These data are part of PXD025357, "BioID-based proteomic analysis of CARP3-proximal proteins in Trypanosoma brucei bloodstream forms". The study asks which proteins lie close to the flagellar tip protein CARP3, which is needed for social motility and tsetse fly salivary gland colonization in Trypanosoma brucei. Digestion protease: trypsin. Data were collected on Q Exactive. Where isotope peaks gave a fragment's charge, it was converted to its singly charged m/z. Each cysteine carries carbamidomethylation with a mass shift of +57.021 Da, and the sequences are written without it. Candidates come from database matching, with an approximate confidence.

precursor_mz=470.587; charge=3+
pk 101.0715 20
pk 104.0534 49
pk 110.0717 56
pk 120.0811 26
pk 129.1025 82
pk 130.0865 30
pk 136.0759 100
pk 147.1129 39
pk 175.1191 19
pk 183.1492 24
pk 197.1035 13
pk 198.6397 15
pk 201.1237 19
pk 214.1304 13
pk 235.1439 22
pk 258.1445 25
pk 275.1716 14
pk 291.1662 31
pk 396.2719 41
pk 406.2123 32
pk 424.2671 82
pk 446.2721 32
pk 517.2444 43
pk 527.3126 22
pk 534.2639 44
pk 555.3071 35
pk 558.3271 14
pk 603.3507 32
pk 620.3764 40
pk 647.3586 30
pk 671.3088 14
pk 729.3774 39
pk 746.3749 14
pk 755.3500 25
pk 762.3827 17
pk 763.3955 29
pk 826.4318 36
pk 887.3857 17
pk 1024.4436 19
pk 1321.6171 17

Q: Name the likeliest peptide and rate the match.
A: KKEVYDLQMQK (0.99)

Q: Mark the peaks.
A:
147.1129	y1
275.1716	y2
406.2123	y3
647.3586	y5
762.3827	y6
129.1025	b2++
763.3955	b6
130.0865	y1-NH3
258.1445	y2-NH3
517.2444	y4-NH3
746.3749	b6-NH3
101.0715	immonium Q
104.0534	immonium M
136.0759	immonium Y